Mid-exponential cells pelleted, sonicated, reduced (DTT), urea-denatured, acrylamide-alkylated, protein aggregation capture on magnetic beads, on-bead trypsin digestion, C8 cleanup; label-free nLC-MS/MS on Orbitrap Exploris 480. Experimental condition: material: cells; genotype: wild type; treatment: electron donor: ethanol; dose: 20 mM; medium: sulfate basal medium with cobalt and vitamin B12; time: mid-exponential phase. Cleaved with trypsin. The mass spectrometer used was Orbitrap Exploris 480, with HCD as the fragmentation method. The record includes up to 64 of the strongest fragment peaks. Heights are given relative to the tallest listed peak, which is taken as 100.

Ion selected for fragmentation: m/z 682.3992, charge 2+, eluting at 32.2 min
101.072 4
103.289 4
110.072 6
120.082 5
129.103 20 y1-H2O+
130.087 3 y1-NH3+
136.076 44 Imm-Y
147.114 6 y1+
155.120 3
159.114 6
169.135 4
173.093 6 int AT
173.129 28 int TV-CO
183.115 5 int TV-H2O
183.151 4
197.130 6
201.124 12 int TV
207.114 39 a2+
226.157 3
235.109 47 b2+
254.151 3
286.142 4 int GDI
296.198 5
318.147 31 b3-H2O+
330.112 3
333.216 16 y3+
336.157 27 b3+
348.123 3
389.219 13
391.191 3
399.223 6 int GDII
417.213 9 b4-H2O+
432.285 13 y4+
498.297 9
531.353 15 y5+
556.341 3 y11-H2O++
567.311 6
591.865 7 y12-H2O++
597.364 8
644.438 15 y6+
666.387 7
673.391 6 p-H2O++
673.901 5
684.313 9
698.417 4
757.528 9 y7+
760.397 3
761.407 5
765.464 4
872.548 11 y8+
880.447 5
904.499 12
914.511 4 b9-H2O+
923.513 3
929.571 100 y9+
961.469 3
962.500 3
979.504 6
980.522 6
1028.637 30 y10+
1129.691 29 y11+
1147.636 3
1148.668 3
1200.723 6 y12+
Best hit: YATVGDIIVVSVK
Est. probability: 99%
Formula: C63H106N14O19 | Precursor mass error: +5.8 ppm | Bonds covered: 11 of 12 | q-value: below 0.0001 | Protein: Large ribosomal subunit protein uL14 (rplN, A0A4P6HMI7) | Residues: 32-44 | Observed mass: 1362.784 Da